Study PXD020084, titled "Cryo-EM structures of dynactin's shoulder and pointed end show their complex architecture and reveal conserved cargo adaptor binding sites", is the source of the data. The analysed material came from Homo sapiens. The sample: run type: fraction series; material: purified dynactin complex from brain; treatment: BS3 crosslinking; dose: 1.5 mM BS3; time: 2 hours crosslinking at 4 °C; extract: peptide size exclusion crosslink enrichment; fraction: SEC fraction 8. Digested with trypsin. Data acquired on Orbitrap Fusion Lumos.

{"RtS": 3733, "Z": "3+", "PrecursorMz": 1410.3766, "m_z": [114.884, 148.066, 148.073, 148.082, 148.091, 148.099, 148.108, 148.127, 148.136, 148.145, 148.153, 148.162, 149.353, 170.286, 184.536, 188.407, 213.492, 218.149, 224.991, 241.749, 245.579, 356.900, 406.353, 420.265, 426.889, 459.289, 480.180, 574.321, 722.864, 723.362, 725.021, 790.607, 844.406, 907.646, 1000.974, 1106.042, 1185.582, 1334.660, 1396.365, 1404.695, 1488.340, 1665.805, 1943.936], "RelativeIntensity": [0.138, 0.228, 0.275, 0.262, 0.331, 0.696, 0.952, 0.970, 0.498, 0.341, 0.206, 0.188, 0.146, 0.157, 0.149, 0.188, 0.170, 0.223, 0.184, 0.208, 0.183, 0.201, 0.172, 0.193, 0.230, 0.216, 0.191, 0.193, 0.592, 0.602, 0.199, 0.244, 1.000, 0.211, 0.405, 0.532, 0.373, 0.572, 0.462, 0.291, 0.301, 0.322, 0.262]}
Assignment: RLTELETAVRC(cam)DQDAQNPLSAGLQGAC(cam)LMETVELLQAK (confidence 60%)
Identified fragments: 218.15 -> y2; 459.29 -> y4; 722.86 -> b12^2; 723.36 -> b12^2 isotope; 844.41 -> b14^2; 1000.97 -> b17^2; 1106.04 -> b19^2; 1404.70 -> p-17^3